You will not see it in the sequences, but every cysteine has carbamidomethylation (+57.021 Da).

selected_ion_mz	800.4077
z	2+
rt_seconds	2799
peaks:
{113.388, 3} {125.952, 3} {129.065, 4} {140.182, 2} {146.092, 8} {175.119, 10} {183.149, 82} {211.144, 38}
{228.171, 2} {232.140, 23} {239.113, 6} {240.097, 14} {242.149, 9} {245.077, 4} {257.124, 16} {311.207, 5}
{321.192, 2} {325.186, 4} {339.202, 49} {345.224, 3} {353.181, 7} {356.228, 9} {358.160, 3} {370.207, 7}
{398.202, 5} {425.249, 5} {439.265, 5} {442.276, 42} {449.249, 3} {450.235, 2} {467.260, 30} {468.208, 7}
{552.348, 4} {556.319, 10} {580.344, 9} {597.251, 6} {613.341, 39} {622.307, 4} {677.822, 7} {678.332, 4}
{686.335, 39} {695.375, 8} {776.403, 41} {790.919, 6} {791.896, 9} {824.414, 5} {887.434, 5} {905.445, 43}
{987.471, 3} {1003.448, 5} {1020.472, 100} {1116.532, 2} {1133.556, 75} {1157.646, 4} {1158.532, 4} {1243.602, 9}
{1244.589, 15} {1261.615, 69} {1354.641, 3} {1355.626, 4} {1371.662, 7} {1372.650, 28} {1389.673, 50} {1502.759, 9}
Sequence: PIQQLDEYGNPIGR - 99%
Elemental formula: C70H110N20O23; Calculated mass: 1598.8053 Da; Precursor mass error: -2.8 ppm; Explained intensity: 90%; Bonds covered: 13 of 13; Specificity: one end was not made by the enzyme
Ion assignments: y1 175.119; y2 232.140; y3 345.224; y4 442.276; y5 556.319; y6 613.341; y7 776.403; y8 905.445; y9 1020.472; y10 1133.556; y11 1261.615; y12 1389.673; y13 1502.759; b2 211.144; b3 339.202; b4 467.260; b5 580.344; b6 695.375; b7 824.414; b8 987.471; b10 1158.532; y4-NH3 425.249; y8-H2O 887.434; y9-NH3 1003.448; y10-NH3 1116.532; y11-H2O 1243.602; y11-NH3 1244.589; y11-H2O^2+ 622.307; y12-H2O 1371.662; y12-NH3 1372.650; y12-H2O^2+ 686.335; b3-H2O 321.192; b4-H2O 449.249; b4-NH3 450.235; a2 183.149; a3 311.207; a4 439.265; a5 552.348; prec-NH3^2+ 791.896; int(IQ) 242.149; int(DE) 245.077; int(QQ) 257.124; int(NPI) 325.186; int(LDE) 358.160; int(IQQ) 370.207

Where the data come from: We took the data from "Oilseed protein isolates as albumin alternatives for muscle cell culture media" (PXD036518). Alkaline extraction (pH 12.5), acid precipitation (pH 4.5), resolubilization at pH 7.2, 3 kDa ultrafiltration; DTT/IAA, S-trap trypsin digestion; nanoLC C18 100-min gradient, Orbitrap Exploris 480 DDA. Experimental condition: organism: Brassica napus; material: rapeseed protein isolate; extract: alkaline extraction, acid precipitation, soluble at pH 7.2, ultrafiltration 3 kDa. enzyme=trypsin. Instrument: Orbitrap Exploris 480 (fragmentation by HCD).